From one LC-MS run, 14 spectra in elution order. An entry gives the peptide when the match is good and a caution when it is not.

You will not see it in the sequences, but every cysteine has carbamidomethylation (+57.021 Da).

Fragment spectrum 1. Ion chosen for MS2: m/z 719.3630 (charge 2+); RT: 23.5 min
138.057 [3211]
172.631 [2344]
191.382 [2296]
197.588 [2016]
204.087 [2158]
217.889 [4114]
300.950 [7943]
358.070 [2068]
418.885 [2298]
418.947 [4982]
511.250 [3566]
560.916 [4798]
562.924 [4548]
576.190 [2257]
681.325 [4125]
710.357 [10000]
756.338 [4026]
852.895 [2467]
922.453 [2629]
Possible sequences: none found

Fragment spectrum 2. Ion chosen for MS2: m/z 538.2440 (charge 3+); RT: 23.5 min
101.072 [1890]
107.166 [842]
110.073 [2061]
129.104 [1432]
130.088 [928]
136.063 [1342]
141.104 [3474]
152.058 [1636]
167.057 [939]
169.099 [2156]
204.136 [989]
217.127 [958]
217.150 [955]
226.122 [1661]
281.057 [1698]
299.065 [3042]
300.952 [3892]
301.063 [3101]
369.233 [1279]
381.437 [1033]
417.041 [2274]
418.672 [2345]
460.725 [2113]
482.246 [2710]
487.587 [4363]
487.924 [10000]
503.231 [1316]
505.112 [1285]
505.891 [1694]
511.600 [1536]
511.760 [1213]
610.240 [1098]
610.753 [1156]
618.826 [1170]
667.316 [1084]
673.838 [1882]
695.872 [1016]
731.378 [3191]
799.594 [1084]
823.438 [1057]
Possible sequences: no reliable match

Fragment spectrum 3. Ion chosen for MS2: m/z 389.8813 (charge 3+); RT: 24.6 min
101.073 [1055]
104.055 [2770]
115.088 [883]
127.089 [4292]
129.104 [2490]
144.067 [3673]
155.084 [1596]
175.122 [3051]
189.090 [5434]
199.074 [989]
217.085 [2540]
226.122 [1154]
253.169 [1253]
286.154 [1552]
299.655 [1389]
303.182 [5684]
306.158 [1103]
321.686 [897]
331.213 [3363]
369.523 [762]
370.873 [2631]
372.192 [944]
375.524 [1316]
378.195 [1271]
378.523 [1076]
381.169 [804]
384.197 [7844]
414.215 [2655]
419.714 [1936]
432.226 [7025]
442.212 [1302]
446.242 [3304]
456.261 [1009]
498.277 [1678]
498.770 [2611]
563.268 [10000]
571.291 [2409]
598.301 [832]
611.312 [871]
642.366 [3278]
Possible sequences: not identified

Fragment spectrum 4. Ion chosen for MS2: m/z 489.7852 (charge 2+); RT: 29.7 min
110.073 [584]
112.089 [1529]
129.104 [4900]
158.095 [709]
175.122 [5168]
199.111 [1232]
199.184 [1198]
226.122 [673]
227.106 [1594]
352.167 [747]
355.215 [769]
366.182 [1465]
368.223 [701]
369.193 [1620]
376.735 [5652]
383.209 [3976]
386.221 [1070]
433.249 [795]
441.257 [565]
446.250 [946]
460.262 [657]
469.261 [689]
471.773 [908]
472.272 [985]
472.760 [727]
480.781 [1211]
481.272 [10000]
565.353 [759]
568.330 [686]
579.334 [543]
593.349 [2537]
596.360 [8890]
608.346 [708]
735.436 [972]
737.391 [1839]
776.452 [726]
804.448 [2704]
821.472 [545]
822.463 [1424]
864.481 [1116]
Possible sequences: unassigned

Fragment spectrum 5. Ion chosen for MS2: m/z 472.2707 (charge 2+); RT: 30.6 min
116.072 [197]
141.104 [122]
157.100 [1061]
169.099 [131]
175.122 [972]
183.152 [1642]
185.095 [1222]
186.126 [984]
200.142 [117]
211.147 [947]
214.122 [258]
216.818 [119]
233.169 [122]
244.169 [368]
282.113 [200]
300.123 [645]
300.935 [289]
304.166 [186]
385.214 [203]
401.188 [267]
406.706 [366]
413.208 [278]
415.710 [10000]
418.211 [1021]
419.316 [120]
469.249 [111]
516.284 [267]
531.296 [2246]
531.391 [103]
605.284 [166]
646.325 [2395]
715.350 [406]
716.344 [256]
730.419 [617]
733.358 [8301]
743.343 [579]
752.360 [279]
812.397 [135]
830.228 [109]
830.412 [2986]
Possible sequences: unassigned

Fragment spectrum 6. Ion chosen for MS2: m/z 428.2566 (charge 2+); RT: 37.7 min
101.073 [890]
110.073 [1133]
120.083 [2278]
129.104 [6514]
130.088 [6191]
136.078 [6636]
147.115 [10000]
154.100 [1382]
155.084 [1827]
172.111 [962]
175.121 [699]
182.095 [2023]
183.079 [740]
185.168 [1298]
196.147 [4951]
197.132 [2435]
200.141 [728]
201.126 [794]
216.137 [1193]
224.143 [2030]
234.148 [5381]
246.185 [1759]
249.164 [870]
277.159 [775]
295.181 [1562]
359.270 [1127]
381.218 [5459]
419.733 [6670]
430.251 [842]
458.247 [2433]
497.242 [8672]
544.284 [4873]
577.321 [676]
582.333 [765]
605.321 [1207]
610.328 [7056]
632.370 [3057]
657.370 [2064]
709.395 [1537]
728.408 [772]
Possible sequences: no confident match

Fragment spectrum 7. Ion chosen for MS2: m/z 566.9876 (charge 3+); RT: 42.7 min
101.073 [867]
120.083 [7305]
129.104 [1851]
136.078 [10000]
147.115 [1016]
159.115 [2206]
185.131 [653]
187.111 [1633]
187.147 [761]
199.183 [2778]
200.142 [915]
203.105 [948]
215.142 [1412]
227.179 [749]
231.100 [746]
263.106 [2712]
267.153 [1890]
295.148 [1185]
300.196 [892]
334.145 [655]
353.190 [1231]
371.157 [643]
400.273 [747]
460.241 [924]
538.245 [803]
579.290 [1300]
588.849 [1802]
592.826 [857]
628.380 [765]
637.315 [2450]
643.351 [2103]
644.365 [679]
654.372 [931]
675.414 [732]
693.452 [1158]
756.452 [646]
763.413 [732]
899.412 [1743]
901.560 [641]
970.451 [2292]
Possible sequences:
- FFVEPGTDIPAHIKK	35%
Fragment matches:
101.073 [867] "?"
120.083 [7305] "immonium F"
129.104 [1851] "?"
136.078 [10000] "?"
147.115 [1016] "y1"
159.115 [2206] "?"
185.131 [653] "?"
187.111 [1633] "?"
187.147 [761] "?"
199.183 [2778] "?"
200.142 [915] "?"
203.105 [948] "?"
215.142 [1412] "?"
227.179 [749] "?"
231.100 [746] "?"
263.106 [2712] "?"
267.153 [1890] "a2"
295.148 [1185] "b2"
300.196 [892] "?"
334.145 [655] "?"
353.190 [1231] "?"
371.157 [643] "internal-PGTD"
400.273 [747] "?"
460.241 [924] "?"
538.245 [803] "?"
579.290 [1300] "?"
588.849 [1802] "y11²⁺"
592.826 [857] "?"
628.380 [765] "?"
637.315 [2450] "?"
643.351 [2103] "?"
644.365 [679] "y12-H2O²⁺"
654.372 [931] "?"
675.414 [732] "?"
693.452 [1158] "y6"
756.452 [646] "?"
763.413 [732] "?"
899.412 [1743] "?"
901.560 [641] "?"
970.451 [2292] "?"

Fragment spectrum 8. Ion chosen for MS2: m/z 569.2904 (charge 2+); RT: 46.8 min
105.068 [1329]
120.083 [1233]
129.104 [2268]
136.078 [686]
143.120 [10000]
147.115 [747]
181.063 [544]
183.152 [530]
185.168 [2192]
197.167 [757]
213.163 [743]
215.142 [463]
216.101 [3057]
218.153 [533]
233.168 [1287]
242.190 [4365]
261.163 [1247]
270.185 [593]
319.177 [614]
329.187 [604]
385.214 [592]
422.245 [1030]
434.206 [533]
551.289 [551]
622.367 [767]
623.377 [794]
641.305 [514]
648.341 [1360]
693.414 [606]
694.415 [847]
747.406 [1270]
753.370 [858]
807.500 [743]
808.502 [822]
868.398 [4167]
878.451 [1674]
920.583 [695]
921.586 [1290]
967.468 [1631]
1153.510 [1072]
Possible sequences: no peptide assigned

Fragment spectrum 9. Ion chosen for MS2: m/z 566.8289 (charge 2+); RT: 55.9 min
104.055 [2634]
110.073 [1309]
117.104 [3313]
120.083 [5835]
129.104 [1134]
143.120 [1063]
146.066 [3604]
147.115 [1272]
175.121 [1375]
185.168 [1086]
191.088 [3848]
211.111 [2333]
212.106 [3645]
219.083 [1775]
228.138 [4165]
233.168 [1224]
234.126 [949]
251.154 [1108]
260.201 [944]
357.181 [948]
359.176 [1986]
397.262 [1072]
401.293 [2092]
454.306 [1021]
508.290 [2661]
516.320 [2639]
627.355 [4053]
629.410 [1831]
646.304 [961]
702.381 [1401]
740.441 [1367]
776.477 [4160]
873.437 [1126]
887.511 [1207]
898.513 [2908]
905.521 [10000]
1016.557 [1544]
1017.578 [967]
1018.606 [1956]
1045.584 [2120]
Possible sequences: none found

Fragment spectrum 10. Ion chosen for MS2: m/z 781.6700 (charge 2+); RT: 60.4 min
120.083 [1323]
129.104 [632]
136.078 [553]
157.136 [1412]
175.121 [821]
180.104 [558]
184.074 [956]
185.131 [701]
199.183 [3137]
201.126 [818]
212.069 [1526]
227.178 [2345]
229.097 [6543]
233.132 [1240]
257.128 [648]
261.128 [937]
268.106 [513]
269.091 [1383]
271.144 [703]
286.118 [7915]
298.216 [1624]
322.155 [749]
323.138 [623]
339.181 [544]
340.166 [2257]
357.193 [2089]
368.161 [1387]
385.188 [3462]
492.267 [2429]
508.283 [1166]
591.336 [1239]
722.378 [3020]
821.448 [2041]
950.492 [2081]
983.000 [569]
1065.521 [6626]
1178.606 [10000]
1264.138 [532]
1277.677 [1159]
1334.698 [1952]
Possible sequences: none found

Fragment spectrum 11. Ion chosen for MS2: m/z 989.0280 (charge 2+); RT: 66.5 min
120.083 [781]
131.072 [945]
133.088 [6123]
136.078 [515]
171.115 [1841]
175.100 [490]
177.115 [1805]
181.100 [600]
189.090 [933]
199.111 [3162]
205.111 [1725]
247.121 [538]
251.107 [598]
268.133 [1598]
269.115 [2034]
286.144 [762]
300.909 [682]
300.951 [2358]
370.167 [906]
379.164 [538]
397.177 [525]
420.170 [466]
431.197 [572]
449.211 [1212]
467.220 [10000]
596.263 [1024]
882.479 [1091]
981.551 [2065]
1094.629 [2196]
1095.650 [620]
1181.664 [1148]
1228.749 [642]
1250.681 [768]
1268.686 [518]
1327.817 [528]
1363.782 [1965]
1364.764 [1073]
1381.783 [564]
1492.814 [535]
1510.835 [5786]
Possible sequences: none found

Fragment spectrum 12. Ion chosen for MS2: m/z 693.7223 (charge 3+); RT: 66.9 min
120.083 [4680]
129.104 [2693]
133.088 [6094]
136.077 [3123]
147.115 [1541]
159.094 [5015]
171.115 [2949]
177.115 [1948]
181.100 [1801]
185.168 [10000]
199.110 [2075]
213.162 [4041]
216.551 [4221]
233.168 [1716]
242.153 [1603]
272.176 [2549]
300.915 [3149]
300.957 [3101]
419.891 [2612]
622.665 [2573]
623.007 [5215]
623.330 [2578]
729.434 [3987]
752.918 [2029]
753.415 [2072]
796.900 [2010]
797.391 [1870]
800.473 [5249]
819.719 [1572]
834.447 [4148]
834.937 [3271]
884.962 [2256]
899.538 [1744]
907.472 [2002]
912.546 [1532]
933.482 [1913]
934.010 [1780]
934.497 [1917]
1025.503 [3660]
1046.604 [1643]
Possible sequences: no peptide assigned

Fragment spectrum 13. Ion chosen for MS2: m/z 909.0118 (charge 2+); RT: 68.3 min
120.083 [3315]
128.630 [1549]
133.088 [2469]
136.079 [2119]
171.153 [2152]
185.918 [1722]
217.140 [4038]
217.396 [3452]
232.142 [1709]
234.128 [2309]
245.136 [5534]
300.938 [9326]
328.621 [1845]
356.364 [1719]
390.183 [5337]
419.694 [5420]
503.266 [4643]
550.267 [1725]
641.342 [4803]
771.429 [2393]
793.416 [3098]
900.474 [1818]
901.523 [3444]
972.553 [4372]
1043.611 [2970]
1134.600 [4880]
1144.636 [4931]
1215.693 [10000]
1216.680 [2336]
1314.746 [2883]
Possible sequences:
- NFQLVATAASGIEALVGR	90%
Bond coverage: 8 of 17
Fragment matches:
120.083 [3315] "immonium F"
128.630 [1549] "?"
133.088 [2469] "?"
136.079 [2119] "?"
171.153 [2152] "?"
185.918 [1722] "?"
217.140 [4038] "?"
217.396 [3452] "?"
232.142 [1709] "y2"
234.128 [2309] "a2"
245.136 [5534] "?"
300.938 [9326] "?"
328.621 [1845] "?"
356.364 [1719] "?"
390.183 [5337] "b3"
419.694 [5420] "?"
503.266 [4643] "b4"
550.267 [1725] "?"
641.342 [4803] "?"
771.429 [2393] "?"
793.416 [3098] "?"
900.474 [1818] "?"
901.523 [3444] "y9"
972.553 [4372] "y10"
1043.611 [2970] "y11"
1134.600 [4880] "?"
1144.636 [4931] "y12"
1215.693 [10000] "y13"
1216.680 [2336] "?"
1314.746 [2883] "y14"

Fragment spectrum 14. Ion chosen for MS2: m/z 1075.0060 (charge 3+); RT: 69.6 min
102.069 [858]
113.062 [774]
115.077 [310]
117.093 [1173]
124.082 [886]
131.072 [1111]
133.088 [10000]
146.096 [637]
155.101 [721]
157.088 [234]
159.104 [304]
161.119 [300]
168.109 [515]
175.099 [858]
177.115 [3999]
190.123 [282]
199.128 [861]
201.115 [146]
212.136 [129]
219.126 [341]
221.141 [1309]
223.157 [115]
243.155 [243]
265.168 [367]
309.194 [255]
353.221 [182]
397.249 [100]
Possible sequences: unidentified

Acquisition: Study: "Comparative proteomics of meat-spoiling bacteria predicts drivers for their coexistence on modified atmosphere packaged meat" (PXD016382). The sample: material: bacterial cells; medium: meat simulation medium; time: exponential growth phase. Proteolysis was carried out with trypsin. Acquisition: HCD on Q Exactive HF-X.